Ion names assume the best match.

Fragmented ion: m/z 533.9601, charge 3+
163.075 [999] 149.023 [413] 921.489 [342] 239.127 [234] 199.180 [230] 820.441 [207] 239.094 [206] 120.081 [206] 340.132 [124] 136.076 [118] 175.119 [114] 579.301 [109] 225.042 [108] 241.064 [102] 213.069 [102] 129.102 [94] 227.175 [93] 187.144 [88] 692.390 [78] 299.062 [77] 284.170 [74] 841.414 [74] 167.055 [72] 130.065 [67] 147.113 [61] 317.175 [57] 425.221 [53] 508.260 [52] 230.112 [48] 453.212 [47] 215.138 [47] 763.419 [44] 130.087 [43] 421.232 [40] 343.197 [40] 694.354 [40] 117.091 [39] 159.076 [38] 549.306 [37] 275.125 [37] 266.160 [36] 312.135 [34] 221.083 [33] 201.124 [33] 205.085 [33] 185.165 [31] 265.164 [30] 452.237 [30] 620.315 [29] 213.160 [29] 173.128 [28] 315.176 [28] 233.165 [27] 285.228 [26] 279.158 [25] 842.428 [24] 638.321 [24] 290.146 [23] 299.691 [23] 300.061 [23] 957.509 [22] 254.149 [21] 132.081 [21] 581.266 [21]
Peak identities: y(1)-H2O+ = 129.102 | y(1)-NH3+ = 130.087 | y(1)+ = 147.113 | a(2)+ = 213.069 | internal TGA = 230.112 | b(2)+ = 241.064 | y(2)-H2O+ = 266.160 | y(2)+ = 284.170 | a(3)+ = 312.135 | b(3)+ = 340.132 | internal ITGA = 343.197 | y(3)+ = 421.232 | a(4)+ = 425.221 | y(9)-H2O++ = 452.237 | b(4)+ = 453.212 | y(4)+ = 508.260 | y(5)+ = 579.301 | y(6)+ = 692.390 | y(7)+ = 763.419 | y(8)+ = 820.441 | y(9)+ = 921.489
Ranked matches:
1) C[Pyro-carbamidomethyl]PVLLITGALASHHK | moderate, 75%

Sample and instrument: Sample: Schistosoma mansoni. Cleavage enzyme: trypsin.